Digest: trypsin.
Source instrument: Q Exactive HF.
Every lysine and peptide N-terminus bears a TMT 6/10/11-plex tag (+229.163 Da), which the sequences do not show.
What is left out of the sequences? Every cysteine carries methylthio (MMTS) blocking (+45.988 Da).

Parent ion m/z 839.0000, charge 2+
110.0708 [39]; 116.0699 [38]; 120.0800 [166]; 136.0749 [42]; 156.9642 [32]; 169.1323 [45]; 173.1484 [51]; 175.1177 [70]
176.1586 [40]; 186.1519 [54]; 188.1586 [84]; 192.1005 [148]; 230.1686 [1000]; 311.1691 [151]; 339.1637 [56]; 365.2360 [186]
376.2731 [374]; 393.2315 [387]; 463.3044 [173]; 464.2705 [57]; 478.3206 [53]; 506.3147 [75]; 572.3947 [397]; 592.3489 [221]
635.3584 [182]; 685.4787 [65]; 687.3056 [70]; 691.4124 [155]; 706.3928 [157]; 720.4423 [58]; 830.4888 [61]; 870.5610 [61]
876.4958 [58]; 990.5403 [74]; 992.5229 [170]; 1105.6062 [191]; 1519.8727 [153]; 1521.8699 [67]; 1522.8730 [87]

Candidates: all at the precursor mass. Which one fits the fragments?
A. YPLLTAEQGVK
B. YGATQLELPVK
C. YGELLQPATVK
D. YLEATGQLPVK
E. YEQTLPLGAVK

Choose D, YLEATGQLPVK. Counting the matched b and y ions gives 2 for A, 6 for B, 2 for C, 10 for D and 2 for E.

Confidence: 99%
Fragment annotation: 376.27 (y1 +K), 572.39 (y3 +PV), 685.48 (y4 +L), 870.56 (y6 +GQ), 393.23 (b1 +Y), 506.31 (b2 +L), 635.36 (b3 +E), 706.39 (b4 +A), 992.52 (b7 +TGQ), 1105.61 (b8 +L), 365.24 (a1), 478.32 (a2), 830.49 (p-NH3++), 136.07 (imm. Y), 230.17 (intact tag)